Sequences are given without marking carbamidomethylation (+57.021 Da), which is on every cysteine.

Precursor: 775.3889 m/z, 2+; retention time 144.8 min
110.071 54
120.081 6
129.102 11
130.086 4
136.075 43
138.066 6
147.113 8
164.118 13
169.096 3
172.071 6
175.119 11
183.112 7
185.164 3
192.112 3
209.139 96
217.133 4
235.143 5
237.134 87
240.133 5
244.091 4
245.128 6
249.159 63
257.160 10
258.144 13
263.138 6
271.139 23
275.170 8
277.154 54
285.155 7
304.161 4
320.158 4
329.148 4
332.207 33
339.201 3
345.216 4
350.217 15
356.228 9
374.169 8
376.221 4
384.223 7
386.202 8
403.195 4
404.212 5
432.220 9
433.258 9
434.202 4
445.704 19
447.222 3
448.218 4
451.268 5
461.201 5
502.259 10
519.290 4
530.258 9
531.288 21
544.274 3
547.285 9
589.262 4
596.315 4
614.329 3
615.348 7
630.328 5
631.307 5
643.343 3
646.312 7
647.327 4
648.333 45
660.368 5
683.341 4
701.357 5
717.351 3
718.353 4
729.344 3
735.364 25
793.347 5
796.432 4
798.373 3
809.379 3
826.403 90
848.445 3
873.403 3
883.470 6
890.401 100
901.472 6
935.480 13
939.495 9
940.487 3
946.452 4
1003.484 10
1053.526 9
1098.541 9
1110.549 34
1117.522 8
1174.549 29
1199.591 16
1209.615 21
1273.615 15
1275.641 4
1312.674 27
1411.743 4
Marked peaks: 175.12 [y1]; 304.16 [y2]; 432.22 [y3]; 531.29 [y4]; 646.31 [y5]; 793.35 [y6]; 890.40 [y7]; 445.70 [y7(2+)]; 1003.48 [y8]; 1117.52 [y9]; 1174.55 [y10]; 1273.62 [y11]; 277.15 [b2]; 376.22 [b3]; 547.29 [b5]; 660.37 [b6]; 826.40 [y7-CH4SO]; 1053.53 [y9-CH4SO]; 1110.55 [y10-CH4SO]; 1209.62 [y11-CH4SO]; 530.26 [b5-NH3]; 643.34 [b6-NH3]; 249.16 [a2]; 519.29 [a5]; 271.14 [internal VGN]; 285.16 [internal GNL]; 320.16 [internal YVG]; 384.22 [internal VGNL]; 434.20 [internal YVGN]; 136.08 [immonium Y]
Possible identities:
  IYVGNLPM(ox)DVQER (prob. 99%)
PTMs: oxidation on M8
Elemental formula: C67H108N18O22S
Calculated monoisotopic mass: 1548.7606 Da
Bonds covered: 11 of 12
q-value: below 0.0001
Taxon: Danio rerio
Order taken from the database: I1-Y2

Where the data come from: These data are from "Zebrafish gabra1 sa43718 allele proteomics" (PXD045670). The sample was sourced from Danio rerio. TCA precipitation, PreOmics iST tryptic digestion, C18 nanoLC (180 min gradient), Q Exactive Plus DDA top10 positive mode, label-free spectral counts. Conditions of this sample: material: whole brain homogenate. Digest: trypsin.